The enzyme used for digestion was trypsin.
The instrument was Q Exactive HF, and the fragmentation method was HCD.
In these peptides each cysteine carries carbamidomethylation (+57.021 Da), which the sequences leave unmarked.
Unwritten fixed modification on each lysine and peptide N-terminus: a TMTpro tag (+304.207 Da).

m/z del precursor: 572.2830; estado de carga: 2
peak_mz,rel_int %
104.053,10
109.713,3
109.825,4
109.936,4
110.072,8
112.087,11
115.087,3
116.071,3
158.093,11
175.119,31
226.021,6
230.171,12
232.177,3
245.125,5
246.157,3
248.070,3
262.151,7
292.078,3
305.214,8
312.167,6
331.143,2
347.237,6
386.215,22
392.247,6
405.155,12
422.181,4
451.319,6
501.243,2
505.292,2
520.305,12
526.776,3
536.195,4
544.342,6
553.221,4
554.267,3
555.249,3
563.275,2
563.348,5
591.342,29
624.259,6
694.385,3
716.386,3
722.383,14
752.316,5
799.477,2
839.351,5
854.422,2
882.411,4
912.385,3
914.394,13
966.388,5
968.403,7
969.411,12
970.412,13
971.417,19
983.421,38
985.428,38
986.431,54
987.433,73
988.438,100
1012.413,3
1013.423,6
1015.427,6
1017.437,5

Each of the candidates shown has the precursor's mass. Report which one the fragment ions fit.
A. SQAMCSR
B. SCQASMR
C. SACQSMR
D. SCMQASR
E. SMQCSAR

The peptide is SQAMCSR (A). Ion matches (b and y): 11 for A, 3 for B, 3 for C, 5 for D and 4 for E.

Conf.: confident, 99%
Peak annotations: 175.119 = y1, 591.342 = b3, 722.383 = b4, 405.155 = y3-NH3, 520.305 = b2, 158.093 = y1-NH3, 112.087 = imm. R-NH3, 104.053 = imm. M, 305.214 = whole tag, 262.151 = y2, 624.259 = y5, 392.247 = b1, 245.125 = y2-NH3, 563.348 = a3, 752.316 = y6, 422.181 = y3, 553.221 = y4, 882.411 = b5, 536.195 = y4-NH3, 694.385 = a4, 563.275 = parent-H2O++, 331.143 = internal-QAM, 854.422 = a5